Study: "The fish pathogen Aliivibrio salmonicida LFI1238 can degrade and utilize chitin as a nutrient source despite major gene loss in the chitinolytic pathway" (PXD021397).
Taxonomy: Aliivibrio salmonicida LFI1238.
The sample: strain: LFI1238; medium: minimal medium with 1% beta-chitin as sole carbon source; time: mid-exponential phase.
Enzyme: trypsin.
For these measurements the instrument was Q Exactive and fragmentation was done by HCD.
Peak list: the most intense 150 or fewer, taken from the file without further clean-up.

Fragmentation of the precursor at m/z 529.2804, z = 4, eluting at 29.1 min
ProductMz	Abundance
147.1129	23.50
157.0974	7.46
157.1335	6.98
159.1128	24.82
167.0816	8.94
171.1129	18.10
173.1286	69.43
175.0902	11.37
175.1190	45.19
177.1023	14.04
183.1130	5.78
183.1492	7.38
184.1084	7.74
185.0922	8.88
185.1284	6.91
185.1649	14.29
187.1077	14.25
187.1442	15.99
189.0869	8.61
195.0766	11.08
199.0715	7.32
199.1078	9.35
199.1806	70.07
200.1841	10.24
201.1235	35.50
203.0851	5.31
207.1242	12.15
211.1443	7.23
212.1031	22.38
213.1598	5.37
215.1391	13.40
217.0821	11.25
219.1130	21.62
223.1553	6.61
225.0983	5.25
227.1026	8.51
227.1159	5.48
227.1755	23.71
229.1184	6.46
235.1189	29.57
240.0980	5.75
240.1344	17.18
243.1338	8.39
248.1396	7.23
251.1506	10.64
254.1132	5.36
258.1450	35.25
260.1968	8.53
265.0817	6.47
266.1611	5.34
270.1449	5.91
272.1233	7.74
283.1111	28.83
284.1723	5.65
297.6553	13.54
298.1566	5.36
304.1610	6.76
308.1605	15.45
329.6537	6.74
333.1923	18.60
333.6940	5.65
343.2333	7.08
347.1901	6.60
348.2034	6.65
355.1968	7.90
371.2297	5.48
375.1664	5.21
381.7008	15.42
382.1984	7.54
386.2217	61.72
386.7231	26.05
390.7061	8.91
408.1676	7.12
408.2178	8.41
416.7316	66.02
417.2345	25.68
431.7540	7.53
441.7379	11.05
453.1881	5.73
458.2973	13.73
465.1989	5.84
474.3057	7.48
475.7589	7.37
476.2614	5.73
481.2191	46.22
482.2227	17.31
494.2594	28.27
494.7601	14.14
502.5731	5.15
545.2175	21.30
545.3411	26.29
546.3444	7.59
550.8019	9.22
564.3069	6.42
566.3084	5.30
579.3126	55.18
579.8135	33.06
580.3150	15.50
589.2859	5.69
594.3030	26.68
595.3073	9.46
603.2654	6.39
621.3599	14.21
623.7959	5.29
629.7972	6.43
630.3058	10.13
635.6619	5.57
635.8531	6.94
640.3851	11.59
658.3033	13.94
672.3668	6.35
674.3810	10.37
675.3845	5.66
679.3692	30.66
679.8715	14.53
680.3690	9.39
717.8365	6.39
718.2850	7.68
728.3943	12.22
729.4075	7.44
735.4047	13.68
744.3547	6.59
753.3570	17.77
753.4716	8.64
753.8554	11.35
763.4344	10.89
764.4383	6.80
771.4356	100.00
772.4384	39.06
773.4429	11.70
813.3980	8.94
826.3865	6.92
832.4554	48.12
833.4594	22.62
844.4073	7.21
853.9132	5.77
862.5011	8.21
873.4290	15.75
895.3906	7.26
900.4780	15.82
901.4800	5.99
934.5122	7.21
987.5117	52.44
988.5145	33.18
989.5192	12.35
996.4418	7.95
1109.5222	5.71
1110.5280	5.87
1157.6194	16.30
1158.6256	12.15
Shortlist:
#1 M(ox)YPHLVSLGISEPEKIER (firm)
Mods: oxidation on M1
Formula: C94H152N24O29S
Monoisotopic mass: 2113.0878 Da
Error: +2.2 ppm
Bond coverage: 13 of 17
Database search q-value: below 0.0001
Source protein: Uncharacterized protein (VSAL_I2431, B6EK61)
Protein positions: 1-18
Protein's organism: Aliivibrio salmonicida
Observed mass: 2113.092 Da
Fragment ions: 175.1190 = y1 +R, 304.1610 = y2 +E, 545.3411 = y4 +KI, 674.3810 = y5 +E, 771.4356 = y6 +P, 386.2217 = y6 2+, 900.4780 = y7 +E, 987.5117 = y8 +S, 494.2594 = y8 2+, 550.8019 = y9 2+ +I, 1157.6194 = y10 +G, 579.3126 = y10 2+, 635.8531 = y11 2+ +L, 679.3692 = y12 2+ +S, 545.2175 = b4, 658.3033 = b5 +L, 329.6537 = b5 2+, 844.4073 = b7 +VS, 441.7379 = y7-H2O 2+, 481.2191 = b4-CH4SO, 594.3030 = b5-CH4SO, 826.3865 = b7-H2O, 283.1111 = a2, 630.3058 = a5, 240.1344 = internal SLG-H2O, 258.1450 = internal SLG, 348.2034 = internal PHL, 355.1968 = internal PEK, 371.2297 = internal EKI, 386.7231 = y6 2+ isotope, 482.2227 = b4-CH4SO isotope, 494.7601 = y8 2+ isotope, 546.3444 = y4 isotope, 579.8135 = y10 2+ isotope, 580.3150 = y10 2+ 2nd isotope, 595.3073 = b5-CH4SO isotope, 675.3845 = y5 isotope, 679.8715 = y12 2+ isotope, 680.3690 = y12 2+ 2nd isotope, 772.4384 = y6 isotope, 773.4429 = y6 2nd isotope, 901.4800 = y7 isotope, 988.5145 = y8 isotope, 989.5192 = y8 2nd isotope, 1158.6256 = y10 isotope